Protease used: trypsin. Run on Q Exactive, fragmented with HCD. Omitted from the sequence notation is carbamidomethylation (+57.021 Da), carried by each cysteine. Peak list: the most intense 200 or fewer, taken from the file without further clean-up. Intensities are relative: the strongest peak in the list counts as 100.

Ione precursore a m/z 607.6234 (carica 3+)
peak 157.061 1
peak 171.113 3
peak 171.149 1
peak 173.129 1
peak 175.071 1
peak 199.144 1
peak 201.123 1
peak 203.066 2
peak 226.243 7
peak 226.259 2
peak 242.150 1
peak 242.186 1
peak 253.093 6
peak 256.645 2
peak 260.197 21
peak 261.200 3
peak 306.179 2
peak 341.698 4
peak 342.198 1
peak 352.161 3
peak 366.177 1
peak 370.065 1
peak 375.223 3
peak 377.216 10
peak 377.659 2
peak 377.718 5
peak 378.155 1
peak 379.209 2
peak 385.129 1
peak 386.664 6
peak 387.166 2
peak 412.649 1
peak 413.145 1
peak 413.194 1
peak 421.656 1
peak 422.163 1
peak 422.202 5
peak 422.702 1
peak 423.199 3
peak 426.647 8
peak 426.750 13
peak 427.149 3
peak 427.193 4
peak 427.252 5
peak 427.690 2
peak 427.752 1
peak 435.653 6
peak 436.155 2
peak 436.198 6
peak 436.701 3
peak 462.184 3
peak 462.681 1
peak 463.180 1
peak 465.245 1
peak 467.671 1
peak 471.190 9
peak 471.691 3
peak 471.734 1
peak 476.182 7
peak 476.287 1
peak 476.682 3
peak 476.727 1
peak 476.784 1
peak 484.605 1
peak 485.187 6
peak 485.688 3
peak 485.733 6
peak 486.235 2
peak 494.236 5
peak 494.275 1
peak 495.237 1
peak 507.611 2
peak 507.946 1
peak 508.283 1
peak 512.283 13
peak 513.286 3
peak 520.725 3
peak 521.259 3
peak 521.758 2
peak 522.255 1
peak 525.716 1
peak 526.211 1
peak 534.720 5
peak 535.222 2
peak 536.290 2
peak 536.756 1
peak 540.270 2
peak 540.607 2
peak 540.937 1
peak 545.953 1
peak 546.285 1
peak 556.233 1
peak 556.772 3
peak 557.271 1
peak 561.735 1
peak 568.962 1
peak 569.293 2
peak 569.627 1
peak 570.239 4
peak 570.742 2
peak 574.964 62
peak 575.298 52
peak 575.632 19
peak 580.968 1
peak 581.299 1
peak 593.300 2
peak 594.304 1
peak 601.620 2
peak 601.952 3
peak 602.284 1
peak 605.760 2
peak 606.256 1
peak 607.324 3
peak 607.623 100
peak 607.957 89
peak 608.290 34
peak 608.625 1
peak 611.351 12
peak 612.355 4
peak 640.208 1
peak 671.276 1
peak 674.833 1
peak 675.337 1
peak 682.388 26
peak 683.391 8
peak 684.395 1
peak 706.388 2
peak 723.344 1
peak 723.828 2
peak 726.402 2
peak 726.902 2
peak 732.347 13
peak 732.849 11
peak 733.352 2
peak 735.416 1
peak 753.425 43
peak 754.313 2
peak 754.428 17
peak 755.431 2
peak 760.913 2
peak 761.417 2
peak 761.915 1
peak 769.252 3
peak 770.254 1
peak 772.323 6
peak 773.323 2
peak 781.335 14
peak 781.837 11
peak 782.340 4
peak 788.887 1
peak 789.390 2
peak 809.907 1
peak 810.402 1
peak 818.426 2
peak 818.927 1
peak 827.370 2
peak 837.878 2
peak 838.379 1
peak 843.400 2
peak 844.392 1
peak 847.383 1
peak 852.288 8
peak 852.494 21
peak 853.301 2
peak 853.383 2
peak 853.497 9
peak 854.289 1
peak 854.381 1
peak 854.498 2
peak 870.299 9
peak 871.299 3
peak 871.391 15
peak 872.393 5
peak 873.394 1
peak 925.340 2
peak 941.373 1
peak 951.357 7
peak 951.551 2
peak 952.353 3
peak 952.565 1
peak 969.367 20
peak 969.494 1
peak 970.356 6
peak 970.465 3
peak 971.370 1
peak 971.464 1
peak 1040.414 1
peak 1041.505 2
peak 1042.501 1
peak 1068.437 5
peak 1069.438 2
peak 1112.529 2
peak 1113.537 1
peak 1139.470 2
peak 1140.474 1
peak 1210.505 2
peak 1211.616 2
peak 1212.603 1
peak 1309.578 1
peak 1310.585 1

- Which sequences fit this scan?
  {"SDS[+79.9663]NRETVVAAVHDLK": 0.99}

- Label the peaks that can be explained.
  260.197 -> y2, 375.223 -> y3, 512.283 -> y4, 256.645 -> y4^2, 611.351 -> y5, 306.179 -> y5^2, 682.388 -> y6, 341.698 -> y6^2, 753.425 -> y7, 377.216 -> y7^2, 852.494 -> y8, 426.750 -> y8^2, 476.287 -> y9^2, 726.402 -> y13^2, 484.605 -> y13^3, 809.907 -> y14^2, 540.270 -> y14^3, 203.066 -> b2, 370.065 -> b3, 640.208 -> b5, 769.252 -> b6, 385.129 -> b6^2, 870.299 -> b7, 435.653 -> b7^2, 969.367 -> b8, 485.187 -> b8^2, 1068.437 -> b9, 534.720 -> b9^2, 1139.470 -> b10, 570.239 -> b10^2, 1210.505 -> b11, 605.760 -> b11^2, 1309.578 -> b12, 723.828 -> b13^2, 781.335 -> b14^2, 837.878 -> b15^2, 242.186 -> y2-18, 494.275 -> y4-18, 735.416 -> y7-18, 760.913 -> y14-98^2, 818.426 -> y15-98^2, 671.276 -> b6-98, 772.323 -> b7-98, 852.288 -> b7-18, 386.664 -> b7-98^2, 426.647 -> b7-18^2, 871.391 -> b8-98, 951.357 -> b8-18, 436.198 -> b8-98^2, 476.182 -> b8-18^2, 970.465 -> b9-98, 485.733 -> b9-98^2, 525.716 -> b9-18^2, 526.211 -> b9-17^2, 1041.505 -> b10-98, 1112.529 -> b11-98, 556.772 -> b11-98^2, 674.833 -> b13-98^2, 732.347 -> b14-98^2, 788.887 -> b15-98^2, 175.071 -> a2, 941.373 -> a8, 574.964 -> prec-98^3, 601.620 -> prec-18^3, 601.952 -> prec-17^3, 607.623 -> prec^3, 171.113 -> internal VA, 171.149 -> internal VV-28, 173.129 -> internal TV-28, 199.144 -> internal VV, 201.123 -> internal TV, 242.150 -> internal VAA, 253.093 -> internal HD, 352.161 -> internal VHD, 366.177 -> internal HDL, 379.209 -> internal AAVH, 423.199 -> internal AVHD, 465.245 -> internal VHDL, 261.200 -> y2+i, 342.198 -> y6^2+i, 377.718 -> y7^2+i, 387.166 -> b7-98^2+i, 427.149 -> b7-18^2+i, 427.252 -> y8^2+i, 427.752 -> y8^2+2i, 436.155 -> b7^2+i, 436.701 -> b8-98^2+i, 476.682 -> b8-18^2+i, 476.784 -> y9^2+i, 485.688 -> b8^2+i, 486.235 -> b9-98^2+i, 513.286 -> y4+i, 535.222 -> b9^2+i, 540.607 -> y14^3+i, 540.937 -> y14^3+2i, 557.271 -> b11-98^2+i, 570.742 -> b10^2+i, 575.298 -> prec-98^3+i, 575.632 -> prec-98^3+2i, 602.284 -> prec-17^3+i, 607.957 -> prec^3+i, 608.290 -> prec^3+2i, 608.625 -> prec^3+3i, 612.355 -> y5+i, 675.337 -> b13-98^2+i, 683.391 -> y6+i, 684.395 -> y6+2i, 726.902 -> y13^2+i, 732.849 -> b14-98^2+i, 733.352 -> b14-98^2+2i, 754.428 -> y7+i, 755.431 -> y7+2i, 761.417 -> y14-98^2+i, 761.915 -> y14-98^2+2i, 770.254 -> b6+i, 773.323 -> b7-98+i, 781.837 -> b14^2+i, 782.340 -> b14^2+2i, 789.390 -> b15-98^2+i, 810.402 -> y14^2+i, 818.927 -> y15-98^2+i, 838.379 -> b15^2+i, 853.497 -> y8+i, 854.498 -> y8+2i, 871.299 -> b7+i, 872.393 -> b8-98+i, 873.394 -> b8-98+2i, 952.353 -> b8-18+i, 971.464 -> b9-98+i, 1042.501 -> b10-98+i, 1069.438 -> b9+i, 1113.537 -> b11-98+i, 1140.474 -> b10+i, 1310.585 -> b12+i